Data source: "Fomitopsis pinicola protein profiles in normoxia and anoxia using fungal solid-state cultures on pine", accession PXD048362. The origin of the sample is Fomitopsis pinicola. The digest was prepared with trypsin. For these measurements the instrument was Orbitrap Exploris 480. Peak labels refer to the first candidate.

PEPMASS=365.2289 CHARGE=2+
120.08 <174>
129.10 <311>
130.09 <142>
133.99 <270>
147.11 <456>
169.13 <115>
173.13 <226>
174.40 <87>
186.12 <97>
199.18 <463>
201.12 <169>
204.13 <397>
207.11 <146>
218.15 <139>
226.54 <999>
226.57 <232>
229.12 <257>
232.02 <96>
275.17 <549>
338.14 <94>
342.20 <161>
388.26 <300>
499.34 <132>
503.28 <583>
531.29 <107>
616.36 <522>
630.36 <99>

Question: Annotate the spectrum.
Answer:
503.28: y5
275.17: y3
199.18: a2
147.11: y1
204.13: y2
129.10: y1-H2O
388.26: y4
229.12: internal-LD
201.12: internal-LD-CO
342.20: b3
130.09: y1-NH3
186.12: y2-H2O

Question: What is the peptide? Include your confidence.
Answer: ILDLAGK (confident)

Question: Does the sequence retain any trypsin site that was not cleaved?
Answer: None present.

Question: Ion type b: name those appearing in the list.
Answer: b3.